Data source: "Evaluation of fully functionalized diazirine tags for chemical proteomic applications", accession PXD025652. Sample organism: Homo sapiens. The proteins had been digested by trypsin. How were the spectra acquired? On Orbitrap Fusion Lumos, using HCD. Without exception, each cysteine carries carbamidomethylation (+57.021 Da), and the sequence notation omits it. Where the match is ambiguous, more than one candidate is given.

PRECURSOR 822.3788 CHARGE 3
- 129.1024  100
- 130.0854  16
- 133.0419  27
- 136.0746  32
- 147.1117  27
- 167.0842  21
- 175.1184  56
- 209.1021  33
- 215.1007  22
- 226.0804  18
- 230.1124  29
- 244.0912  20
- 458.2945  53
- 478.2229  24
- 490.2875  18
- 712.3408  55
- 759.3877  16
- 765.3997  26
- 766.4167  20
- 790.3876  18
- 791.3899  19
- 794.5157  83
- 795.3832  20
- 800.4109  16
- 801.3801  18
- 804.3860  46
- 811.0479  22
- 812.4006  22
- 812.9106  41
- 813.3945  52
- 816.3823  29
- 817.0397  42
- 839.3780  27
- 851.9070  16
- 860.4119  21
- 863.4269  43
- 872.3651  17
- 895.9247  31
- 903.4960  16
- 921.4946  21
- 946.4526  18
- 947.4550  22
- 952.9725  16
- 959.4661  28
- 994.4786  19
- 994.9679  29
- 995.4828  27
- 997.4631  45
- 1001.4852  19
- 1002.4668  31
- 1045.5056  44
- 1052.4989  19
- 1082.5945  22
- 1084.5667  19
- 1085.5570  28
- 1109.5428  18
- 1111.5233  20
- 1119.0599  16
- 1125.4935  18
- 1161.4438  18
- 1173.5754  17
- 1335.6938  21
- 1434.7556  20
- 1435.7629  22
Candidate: ENTQTTIKLFQECCPHSTDR
How sure: fairly confident, 90%
Alternatives: nothing close
Mods: only the fixed ones
Formula: C101H161N31O37S2
Theoretical neutral mass: 2464.1111 Da
Mass error: +1.4 ppm
Intensity explained: 21%
Fragment annotation: Imm-C(cam) (133.0419), y1 (175.1184), b2-H2O (226.0804), b2 (244.0912), y4 (478.2229), y6 (712.3408), parent-H2O+++ (816.3823), y13++ (839.3780), y7 (872.3651), y14++ (895.9247), y15++ (946.4526), y17-NH3++ (1052.4989), y18++ (1111.5233), y9 (1161.4438)